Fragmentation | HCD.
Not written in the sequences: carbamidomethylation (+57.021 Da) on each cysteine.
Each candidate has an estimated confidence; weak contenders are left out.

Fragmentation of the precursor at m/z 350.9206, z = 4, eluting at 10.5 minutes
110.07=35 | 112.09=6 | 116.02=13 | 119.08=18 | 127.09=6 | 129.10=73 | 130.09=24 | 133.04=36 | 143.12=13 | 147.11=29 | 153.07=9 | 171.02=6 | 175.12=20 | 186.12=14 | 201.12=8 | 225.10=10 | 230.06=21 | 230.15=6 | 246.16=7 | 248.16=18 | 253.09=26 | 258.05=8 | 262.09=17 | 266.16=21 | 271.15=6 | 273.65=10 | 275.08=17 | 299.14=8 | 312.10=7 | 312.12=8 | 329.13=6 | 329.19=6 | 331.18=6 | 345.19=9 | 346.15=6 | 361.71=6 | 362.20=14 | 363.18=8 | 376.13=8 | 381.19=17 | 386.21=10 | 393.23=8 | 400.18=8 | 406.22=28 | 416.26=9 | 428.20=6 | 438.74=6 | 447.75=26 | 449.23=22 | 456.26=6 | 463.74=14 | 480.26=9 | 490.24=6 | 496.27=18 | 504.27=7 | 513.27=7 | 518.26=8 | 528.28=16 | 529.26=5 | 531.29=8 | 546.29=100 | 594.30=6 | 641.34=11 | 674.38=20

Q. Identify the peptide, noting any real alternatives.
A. TCNVN(deam)HKPSNTK (99%)

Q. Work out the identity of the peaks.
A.
110.07: immonium H
129.10: y1-H2O
130.09: y1-NH3
133.04: immonium C(cam)
147.11: y1
225.10: int N(deam)H-CO
230.15: y2-H2O
248.16: y2
253.09: int N(deam)H
262.09: b2
266.16: int HK
271.15: y7+++
273.65: y5++
275.08: int CN
299.14: int PSN
362.20: y3
376.13: b3
381.19: int N(deam)HK
400.18: int PSNT
406.22: y7++
449.23: y4
463.74: y8++
480.26: int VN(deam)HK
504.27: y9-H2O++
513.27: y9++
528.28: y5-H2O
529.26: y5-NH3
546.29: y5
674.38: y6

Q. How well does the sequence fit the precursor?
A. +1.3 ppm, based on a calculated m/z of 350.9201.

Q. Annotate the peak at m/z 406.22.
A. m/z 406.22 is labelled y7++, which refers to the last 7 residues (HKPSNTK), charge 2+.

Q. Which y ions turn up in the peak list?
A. y1, y2, y3, y4, y5, y6, y7, y8 and y9.

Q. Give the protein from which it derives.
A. Immunoglobulin heavy constant gamma 3 (IGHG3, P01860), residues 82 to 93.